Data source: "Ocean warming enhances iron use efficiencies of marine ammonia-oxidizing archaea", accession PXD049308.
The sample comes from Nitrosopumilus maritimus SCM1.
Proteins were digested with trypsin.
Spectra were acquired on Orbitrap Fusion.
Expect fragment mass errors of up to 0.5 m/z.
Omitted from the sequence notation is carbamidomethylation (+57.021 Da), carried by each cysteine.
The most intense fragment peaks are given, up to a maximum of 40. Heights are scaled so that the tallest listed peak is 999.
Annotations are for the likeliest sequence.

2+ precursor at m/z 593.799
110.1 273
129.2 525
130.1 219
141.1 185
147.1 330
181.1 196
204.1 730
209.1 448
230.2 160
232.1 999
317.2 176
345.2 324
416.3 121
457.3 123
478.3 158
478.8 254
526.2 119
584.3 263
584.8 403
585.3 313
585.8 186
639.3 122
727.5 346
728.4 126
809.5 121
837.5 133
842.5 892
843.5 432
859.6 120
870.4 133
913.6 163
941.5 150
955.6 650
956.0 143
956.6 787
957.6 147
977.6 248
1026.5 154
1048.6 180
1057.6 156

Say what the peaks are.
mz,ion
147.1,y1
416.3,y4
727.5,y7
842.5,y8
955.6,y9
478.3,y9^2
1026.5,y10
232.1,b2
345.2,b3
870.4,b8
941.5,b9
129.2,y1-H2O
204.1,a2
317.2,y3 or a3
584.8,p-H2O^2
110.1,imm(H)
728.4,y7 13C
843.5,y8 13C

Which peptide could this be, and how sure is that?
#1 CAIDSSHVAVK (prob. 99%)

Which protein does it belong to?
Beta-lactamase domain protein (Nmar_1358, A9A2L5), residues 177 to 187.

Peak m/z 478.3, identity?
Assignment for m/z 478.3: y9^2, i.e. the last 9 residues (IDSSHVAVK), charge 2+.